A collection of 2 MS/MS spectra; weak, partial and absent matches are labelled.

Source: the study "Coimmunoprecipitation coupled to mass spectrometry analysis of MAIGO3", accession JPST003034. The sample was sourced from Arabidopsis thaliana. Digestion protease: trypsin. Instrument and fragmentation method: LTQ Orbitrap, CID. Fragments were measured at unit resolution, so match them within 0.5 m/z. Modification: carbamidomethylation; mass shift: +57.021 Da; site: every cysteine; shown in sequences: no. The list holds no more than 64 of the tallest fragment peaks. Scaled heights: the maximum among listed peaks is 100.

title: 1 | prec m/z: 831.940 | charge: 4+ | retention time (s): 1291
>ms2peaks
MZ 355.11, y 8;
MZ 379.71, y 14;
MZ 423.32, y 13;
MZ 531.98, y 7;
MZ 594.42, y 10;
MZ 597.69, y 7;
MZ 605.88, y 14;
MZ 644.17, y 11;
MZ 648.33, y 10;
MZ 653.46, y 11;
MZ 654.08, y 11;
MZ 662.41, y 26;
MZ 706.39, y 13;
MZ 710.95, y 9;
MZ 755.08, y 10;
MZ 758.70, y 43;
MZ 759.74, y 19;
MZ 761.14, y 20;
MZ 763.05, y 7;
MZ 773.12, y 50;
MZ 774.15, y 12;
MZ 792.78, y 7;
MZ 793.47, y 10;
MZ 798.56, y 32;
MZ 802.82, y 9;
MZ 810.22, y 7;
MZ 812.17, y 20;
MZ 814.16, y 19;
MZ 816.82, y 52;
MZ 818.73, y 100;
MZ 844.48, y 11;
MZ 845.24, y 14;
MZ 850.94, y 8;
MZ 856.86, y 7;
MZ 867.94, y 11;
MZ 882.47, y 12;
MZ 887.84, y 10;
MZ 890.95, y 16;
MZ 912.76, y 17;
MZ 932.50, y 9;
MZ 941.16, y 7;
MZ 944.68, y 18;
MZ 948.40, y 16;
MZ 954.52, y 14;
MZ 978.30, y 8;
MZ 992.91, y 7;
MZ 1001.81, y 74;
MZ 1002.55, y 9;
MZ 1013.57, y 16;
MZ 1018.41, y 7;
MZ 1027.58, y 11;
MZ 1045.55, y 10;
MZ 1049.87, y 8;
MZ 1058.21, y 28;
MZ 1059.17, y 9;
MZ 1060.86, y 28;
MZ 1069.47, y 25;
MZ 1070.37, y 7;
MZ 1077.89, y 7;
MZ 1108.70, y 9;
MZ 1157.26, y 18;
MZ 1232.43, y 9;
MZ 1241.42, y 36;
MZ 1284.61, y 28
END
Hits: unassigned
Precursor neutral mass: 3323.731 Da

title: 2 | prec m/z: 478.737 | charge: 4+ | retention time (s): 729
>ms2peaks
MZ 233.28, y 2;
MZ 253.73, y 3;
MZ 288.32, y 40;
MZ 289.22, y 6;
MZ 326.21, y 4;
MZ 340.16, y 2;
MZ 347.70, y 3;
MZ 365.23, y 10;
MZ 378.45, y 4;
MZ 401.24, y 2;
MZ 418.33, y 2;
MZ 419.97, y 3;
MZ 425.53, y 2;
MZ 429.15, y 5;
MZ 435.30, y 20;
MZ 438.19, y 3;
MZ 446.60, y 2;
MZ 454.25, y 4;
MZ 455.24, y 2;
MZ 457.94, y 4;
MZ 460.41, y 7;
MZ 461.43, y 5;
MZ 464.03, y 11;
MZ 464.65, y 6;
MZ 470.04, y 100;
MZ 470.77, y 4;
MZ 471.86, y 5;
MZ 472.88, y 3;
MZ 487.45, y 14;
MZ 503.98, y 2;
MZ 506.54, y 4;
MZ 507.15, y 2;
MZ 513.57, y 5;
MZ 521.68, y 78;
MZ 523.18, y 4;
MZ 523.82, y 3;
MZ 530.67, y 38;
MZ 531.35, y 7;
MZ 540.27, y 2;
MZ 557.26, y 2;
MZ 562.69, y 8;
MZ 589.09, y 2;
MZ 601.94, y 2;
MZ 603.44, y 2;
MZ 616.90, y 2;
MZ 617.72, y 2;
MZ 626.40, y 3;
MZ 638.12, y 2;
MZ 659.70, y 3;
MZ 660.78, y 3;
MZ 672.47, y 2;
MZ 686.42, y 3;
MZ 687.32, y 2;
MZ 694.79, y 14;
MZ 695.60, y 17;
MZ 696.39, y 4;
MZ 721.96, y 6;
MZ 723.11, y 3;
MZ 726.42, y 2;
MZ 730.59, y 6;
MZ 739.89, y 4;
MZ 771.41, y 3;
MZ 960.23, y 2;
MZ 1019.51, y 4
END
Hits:
* SLSFSHKKESSTDSQDK at M+1, 0.55
Precursor neutral mass: 1910.919 Da (M+1 peak)
Assigned peaks:
- y12++, 695.60
- y12+++, 464.03
- b3+, 288.32
- b4+, 435.30